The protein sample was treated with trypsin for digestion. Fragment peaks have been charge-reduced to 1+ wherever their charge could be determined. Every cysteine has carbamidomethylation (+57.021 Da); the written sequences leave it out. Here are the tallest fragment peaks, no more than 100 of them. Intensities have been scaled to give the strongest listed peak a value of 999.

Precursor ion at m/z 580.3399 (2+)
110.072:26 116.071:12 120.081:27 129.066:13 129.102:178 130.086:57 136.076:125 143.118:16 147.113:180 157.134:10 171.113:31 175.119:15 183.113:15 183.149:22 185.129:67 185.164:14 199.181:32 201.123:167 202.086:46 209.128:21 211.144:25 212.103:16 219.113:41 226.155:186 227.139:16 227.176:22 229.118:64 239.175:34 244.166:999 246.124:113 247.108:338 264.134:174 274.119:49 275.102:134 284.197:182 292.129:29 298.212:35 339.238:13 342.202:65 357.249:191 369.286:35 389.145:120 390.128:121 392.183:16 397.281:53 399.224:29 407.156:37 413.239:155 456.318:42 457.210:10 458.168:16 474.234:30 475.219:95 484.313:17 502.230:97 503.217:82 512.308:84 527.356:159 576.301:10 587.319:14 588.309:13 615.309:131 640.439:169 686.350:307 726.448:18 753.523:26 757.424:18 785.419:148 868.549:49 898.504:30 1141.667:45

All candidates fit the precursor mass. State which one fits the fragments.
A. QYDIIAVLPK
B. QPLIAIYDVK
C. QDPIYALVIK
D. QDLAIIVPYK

Final answer: A, QYDIIAVLPK. Tally of matched b and y ions: 10 for A, 1 for B, 1 for C and 1 for D.

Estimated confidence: 0.99
Ions assigned: 244.166 y2; 686.350 b6-H2O; 357.249 y3; 226.155 y2-H2O; 284.197 int. IAV; 147.113 y1; 129.102 y1-H2O; 264.134 a2; 640.439 y6; 201.123 int. DI-CO; 527.356 y5; 413.239 int. DIIA; 785.419 b7-H2O; 275.102 b2-NH3; 615.309 b5-H2O; 136.076 immonium Y; 390.128 b3-NH3; 389.145 b3-H2O; 502.230 b4-H2O; 503.217 b4-NH3; 185.129 int. IA; 342.202 int. DII; 229.118 int. DI; 130.086 y1-NH3; 397.281 int. IIAV; 868.549 y8; 274.119 b2-H2O; 456.318 y4; 407.156 b3; 298.212 int. IIA; 199.181 int. II-CO; 171.113 int. AV; 898.504 b8-H2O; 292.129 b2; 753.523 y7; 211.144 int. LP; 183.149 int. LP-CO; 227.176 int. II; 143.118 int. AV-CO; 392.183 int. YDI; 227.139 y2-NH3; 339.238 y3-H2O; 157.134 int. IA-CO